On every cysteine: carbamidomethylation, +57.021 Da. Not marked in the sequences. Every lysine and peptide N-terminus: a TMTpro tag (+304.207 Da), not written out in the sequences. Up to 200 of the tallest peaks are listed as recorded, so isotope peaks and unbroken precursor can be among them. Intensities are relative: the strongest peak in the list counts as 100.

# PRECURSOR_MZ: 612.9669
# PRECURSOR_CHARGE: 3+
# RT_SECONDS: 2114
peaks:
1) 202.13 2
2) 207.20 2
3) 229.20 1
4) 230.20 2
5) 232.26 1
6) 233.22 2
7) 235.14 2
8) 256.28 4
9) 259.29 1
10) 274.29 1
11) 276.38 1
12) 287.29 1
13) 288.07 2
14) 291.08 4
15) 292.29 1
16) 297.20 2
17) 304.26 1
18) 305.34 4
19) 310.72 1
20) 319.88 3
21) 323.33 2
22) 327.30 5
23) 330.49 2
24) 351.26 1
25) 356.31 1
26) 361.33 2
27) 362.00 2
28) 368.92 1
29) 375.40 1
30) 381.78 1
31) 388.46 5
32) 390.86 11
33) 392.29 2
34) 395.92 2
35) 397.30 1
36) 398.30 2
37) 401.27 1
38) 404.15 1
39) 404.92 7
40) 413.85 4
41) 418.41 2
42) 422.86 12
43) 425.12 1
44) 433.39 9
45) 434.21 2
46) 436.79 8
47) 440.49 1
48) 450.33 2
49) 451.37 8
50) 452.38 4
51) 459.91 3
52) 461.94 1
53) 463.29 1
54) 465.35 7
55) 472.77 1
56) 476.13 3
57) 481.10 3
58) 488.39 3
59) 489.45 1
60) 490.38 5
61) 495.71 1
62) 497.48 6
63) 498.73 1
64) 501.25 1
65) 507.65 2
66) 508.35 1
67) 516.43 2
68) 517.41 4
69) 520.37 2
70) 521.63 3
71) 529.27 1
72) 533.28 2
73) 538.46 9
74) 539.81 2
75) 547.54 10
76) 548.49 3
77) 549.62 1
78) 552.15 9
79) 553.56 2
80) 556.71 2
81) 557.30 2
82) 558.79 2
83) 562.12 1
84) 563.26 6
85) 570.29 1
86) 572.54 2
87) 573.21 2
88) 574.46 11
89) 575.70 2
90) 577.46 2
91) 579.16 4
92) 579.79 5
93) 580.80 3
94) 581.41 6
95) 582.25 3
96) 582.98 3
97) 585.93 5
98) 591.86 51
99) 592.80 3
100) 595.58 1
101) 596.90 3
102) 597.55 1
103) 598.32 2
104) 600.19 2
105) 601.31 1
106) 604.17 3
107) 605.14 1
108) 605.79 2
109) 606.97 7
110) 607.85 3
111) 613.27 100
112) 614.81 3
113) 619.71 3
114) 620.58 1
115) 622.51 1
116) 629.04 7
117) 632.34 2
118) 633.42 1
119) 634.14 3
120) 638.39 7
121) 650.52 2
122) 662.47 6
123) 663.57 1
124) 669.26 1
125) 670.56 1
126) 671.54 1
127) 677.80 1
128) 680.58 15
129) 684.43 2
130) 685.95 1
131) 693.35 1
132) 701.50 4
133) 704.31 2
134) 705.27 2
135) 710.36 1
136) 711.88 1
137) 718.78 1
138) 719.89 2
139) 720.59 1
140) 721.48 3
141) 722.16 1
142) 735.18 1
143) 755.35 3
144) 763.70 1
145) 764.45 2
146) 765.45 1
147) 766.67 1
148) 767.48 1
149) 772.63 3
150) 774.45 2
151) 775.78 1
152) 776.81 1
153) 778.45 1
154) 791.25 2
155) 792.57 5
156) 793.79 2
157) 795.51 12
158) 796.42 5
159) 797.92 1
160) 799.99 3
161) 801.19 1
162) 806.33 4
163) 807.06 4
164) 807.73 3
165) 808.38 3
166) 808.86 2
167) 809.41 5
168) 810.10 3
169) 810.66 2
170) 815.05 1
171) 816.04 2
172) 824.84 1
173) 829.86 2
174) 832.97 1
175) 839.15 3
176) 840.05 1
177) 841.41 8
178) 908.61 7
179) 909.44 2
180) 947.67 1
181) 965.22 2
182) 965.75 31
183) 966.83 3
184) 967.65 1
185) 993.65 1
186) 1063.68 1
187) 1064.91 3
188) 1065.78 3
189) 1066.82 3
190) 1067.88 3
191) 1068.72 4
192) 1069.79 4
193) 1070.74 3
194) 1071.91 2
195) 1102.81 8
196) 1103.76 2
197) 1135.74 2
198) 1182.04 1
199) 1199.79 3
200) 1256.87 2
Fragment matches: y2 at 304.26; y3 at 418.41; y5 at 680.58; y6 at 795.51; y7 at 908.61; y8 at 965.75; y9 at 1102.81; y9^2 at 552.15; y10 at 1199.79; b3 at 638.39; b5^2 at 436.79; b6^2 at 465.35; y5-H2O at 662.47; b10-H2O^2 at 701.50; y5-H2O M+1 at 663.57; y6 M+1 at 796.42; y7 M+1 at 909.44; y8 M+1 at 966.83; y9 M+1 at 1103.76
Suggested sequence: M(+15.99)EGPHGLDVYNER
Chance of being right: 99%
Calculated monoisotopic mass: 1835.8797 Da
Mass error: -0.4 ppm
Explained intensity: 18%
Cleavages seen: 8 of 12
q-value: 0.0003
Organism: Mus musculus
Order not shown by the fragments: M1-G3, V9-Y10, E12-R13

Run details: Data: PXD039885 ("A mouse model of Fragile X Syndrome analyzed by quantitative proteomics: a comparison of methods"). Species of origin: Mus musculus. The study compares seven quantitative proteomics strategies (label-free DDA, BoxCar, DIA, and several TMTpro methods including MS2, SPS-MS3, real-time search and complementary ion quantification) on cerebellum from wild type and Fmr1 knockout mice, a model of Fragile X Syndrome. Four biological replicates per genotype, each pooled from three mice, were prepared. In TMT runs all samples of both genotypes are multiplexed in one run. The sample: material: cerebellum; tmt mix: wild type and Fmr1 knockout. Proteolysis was carried out with trypsin. Acquisition: HCD on Orbitrap Eclipse. MS2 resolution: low (0.5 m/z tolerance).